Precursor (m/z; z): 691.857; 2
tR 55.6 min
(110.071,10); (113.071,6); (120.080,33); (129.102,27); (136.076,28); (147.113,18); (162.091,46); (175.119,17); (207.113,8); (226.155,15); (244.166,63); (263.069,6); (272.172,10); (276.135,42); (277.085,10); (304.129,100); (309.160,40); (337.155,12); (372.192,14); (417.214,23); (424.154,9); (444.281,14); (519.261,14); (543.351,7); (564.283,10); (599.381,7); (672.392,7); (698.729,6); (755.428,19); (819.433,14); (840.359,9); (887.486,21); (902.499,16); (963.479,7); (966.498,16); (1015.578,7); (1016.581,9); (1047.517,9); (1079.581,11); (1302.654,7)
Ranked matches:
  [+26.0157]-YNLFM[+15.9949]EVSLPK	0.90
Share of listed intensity explained: 73%
Peak assignments:
(110.071,10) (unknown); (113.071,6) (unknown); (120.080,33) (imm F); (129.102,27) (y1-H2O); (136.076,28) (imm Y); (147.113,18) (y1); (162.091,46) (a1); (175.119,17) (unknown); (207.113,8) (unknown); (226.155,15) (y2-H2O); (244.166,63) (y2); (263.069,6) (unknown); (272.172,10) (unknown); (276.135,42) (a2); (277.085,10) (internal-M[+15.9949]E); (304.129,100) (b2); (309.160,40) (unknown); (337.155,12) (unknown); (372.192,14) (unknown); (417.214,23) (b3); (424.154,9) (internal-FM[+15.9949]E); (444.281,14) (y4); (519.261,14) (unknown); (543.351,7) (y5); (564.283,10) (b4); (599.381,7) (unknown); (672.392,7) (y6); (698.729,6) (unknown); (755.428,19) (y7-CH4SO); (819.433,14) (y7); (840.359,9) (b6); (887.486,21) (unknown); (902.499,16) (y8-CH4SO); (963.479,7) (unknown); (966.498,16) (y8); (1015.578,7) (y9-CH4SO); (1016.581,9) (unknown); (1047.517,9) (unknown); (1079.581,11) (y9); (1302.654,7) (unknown)

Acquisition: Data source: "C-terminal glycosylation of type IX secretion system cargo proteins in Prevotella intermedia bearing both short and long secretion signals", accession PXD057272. The biological source of the sample is Prevotella intermedia ATCC 25611 = DSM 20706. The sample: strain: ATCC 25611; medium: brain-heart infusion and tryptic soy broth with hemin, vitamin K and cysteine; time: 24 h growth. Proteins were proteolysed with trypsin. Mass spectrometer: Orbitrap Fusion Lumos.